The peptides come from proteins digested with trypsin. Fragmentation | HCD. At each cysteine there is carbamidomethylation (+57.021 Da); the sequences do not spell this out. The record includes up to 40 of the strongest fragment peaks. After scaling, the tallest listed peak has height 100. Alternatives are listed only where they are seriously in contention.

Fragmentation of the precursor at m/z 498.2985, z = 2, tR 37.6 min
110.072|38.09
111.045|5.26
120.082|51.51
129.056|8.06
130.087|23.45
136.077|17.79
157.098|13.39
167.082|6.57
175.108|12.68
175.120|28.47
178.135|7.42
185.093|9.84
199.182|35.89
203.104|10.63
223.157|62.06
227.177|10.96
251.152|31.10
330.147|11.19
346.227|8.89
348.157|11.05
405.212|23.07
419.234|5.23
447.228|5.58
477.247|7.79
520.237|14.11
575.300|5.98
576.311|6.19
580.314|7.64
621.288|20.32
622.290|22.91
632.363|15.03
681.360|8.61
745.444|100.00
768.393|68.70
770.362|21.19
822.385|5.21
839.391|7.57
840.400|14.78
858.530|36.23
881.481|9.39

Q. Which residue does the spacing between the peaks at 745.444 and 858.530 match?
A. A residue mass of 113.084, that of leucine or isoleucine (L/I), matches the observed gap of 113.086.

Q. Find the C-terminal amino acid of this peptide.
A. The residue is arginine (R).

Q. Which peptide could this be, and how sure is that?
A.
  HILNIMVR (98%)

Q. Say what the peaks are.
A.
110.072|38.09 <immonium H>
111.045|5.26 <n/a>
120.082|51.51 <n/a>
129.056|8.06 <n/a>
130.087|23.45 <n/a>
136.077|17.79 <n/a>
157.098|13.39 <n/a>
167.082|6.57 <n/a>
175.108|12.68 <n/a>
175.120|28.47 <y1+>
178.135|7.42 <n/a>
185.093|9.84 <n/a>
199.182|35.89 <n/a>
203.104|10.63 <n/a>
223.157|62.06 <a2+>
227.177|10.96 <n/a>
251.152|31.10 <b2+>
330.147|11.19 <n/a>
346.227|8.89 <b3-H2O+>
348.157|11.05 <n/a>
405.212|23.07 <n/a>
419.234|5.23 <n/a>
447.228|5.58 <n/a>
477.247|7.79 <n/a>
520.237|14.11 <n/a>
575.300|5.98 <n/a>
576.311|6.19 <n/a>
580.314|7.64 <n/a>
621.288|20.32 <n/a>
622.290|22.91 <n/a>
632.363|15.03 <y5+>
681.360|8.61 <n/a>
745.444|100.00 <y6+>
768.393|68.70 <n/a>
770.362|21.19 <n/a>
822.385|5.21 <n/a>
839.391|7.57 <n/a>
840.400|14.78 <n/a>
858.530|36.23 <y7+>
881.481|9.39 <n/a>

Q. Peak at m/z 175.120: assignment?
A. m/z 175.120 is due to y1+, that is, the last residue (R), charge 1+.